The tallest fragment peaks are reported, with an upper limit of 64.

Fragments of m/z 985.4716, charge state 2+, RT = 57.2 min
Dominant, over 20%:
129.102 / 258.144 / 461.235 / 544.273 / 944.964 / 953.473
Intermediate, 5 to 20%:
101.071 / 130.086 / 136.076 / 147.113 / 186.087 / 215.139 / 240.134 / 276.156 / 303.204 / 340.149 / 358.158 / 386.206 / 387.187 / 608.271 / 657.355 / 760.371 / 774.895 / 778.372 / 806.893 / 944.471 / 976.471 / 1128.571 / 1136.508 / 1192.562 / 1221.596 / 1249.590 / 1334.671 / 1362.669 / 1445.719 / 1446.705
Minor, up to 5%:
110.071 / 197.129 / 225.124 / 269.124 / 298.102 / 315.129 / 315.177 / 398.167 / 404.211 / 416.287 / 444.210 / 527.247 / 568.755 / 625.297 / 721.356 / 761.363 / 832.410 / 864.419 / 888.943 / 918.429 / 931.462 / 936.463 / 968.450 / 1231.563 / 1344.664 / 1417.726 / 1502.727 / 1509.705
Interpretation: EIDYTRPTC[Carbamidomethyl]ILM[Oxidation]GQEK 99%
Molecular formula: C83H136N22O29S2
Precursor mass error: +0.1 ppm
Share of listed intensity explained: 78%
Bonds covered: 10 of 15
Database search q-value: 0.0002
Order not shown by the fragments: E1-D3, Y4-R6, P7-T8
Fragment annotation: {"y1": 147.113, "y2": 276.156, "y3": 404.211, "y4": 461.235, "y5": 608.271, "y6": 721.356, "y10": 1192.562, "y13++": 806.893, "b3": 358.158, "b6": 778.372, "b8": 976.471, "b9": 1136.508, "b9++": 568.755, "b10": 1249.590, "b10++": 625.297, "b11": 1362.669, "b12": 1509.705, "y1-H2O": 129.102, "y1-NH3": 130.086, "y2-H2O": 258.144, "y3-H2O": 386.206, "y3-NH3": 387.187, "y4-NH3": 444.210, "y5-CH4SO": 544.273, "y6-CH4SO": 657.355, "y10-CH4SO": 1128.571, "y13-CH4SO++": 774.895, "b2-H2O": 225.124, "b3-H2O": 340.149, "b10-H2O": 1231.563, "b11-H2O": 1344.664, "b13-CH4SO": 1502.727, "a2": 215.139, "a10": 1221.596, "a11": 1334.671, "precursor-CH4SO++": 953.473, "internal GQ": 186.087, "internal GQE": 315.129, "imm(Q)": 101.071, "imm(Y)": 136.076}

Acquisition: Proteins were subjected to digestion with trypsin. The mass spectrometer used was Q Exactive HF, with HCD as the fragmentation method.